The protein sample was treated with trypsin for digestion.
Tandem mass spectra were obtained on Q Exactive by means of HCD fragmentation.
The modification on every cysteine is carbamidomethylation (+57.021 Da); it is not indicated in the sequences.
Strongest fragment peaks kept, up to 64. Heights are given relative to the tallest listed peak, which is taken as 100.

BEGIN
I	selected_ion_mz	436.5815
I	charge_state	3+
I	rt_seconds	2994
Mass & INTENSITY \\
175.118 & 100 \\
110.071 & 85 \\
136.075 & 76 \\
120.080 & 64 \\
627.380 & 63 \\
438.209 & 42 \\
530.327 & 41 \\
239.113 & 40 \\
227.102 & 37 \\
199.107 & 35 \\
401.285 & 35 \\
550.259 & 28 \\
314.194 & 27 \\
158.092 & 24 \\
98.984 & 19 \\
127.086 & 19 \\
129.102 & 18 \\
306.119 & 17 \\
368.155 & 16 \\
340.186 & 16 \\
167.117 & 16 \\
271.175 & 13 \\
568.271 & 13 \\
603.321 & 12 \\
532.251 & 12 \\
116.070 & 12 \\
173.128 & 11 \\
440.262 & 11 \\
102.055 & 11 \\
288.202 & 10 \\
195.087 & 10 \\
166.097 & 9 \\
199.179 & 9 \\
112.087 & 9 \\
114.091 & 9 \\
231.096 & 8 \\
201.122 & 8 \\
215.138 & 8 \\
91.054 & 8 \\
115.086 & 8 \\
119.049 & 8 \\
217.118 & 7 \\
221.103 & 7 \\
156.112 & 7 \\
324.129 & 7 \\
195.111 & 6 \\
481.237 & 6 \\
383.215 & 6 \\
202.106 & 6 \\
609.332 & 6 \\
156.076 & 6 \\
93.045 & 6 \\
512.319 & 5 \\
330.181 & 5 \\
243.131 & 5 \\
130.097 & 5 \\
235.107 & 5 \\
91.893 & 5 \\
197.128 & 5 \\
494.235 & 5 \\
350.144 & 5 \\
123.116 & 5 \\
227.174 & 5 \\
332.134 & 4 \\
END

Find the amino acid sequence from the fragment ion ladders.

For the precursor at m/z 436.5815 in charge state 3+, the neutral mass is 1306.723 Da.

y series, C-terminal end first, starting from the mass of water plus a proton (19.018):
y1 175.118: +156.100 = R
y2 288.202: +113.084 = L/I
y3 401.285: +113.083 = L/I
y4 530.327: +129.042 = E
y5 627.380: +97.053 = P
Gap from the last y ion to MH+: 680.35 = a gap, left open

b-ion ladder, read starting at the N-terminus, from a single proton (1.007):
b2 239.113: +238.106 = a gap that fits H + T (order open)
b3 368.155: +129.042 = E
b4 481.237: +113.082 = L/I
b5 568.271: +87.034 = S

From b 568.271, y 627.380 and the neutral mass: 113.09 = L/I

Sequence with mass gaps: {238.106}ELSLPELLR. Mass does not tell L from I, so L stands for either.

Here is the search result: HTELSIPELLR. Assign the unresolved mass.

The gap of 238.106 is HT, calculated 238.107.
The peptide's calculated mass is 1306.725 Da.

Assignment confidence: confident
Assigned peaks:
- 102.055: imm E
- 110.071: imm H
- 112.087: imm R-17
- 158.092: y1-17
- 173.128: internal-LS-28
- 175.118: y1
- 199.107: internal-PE-28
- 199.179: internal-LL-28
- 201.122: internal-LS
- 215.138: internal-EL-28
- 221.103: b2-18
- 227.102: internal-PE
- 227.174: internal-LL
- 231.096: internal-TE
- 239.113: b2
- 243.131: internal-EL
- 271.175: y2-17
- 288.202: y2
- 314.194: y5^2
- 340.186: internal-IPE
- 350.144: b3-18
- 368.155: b3
- 401.285: y3
- 481.237: b4
- 512.319: y4-18
- 530.327: y4
- 550.259: b5-18
- 568.271: b5
- 627.380: y5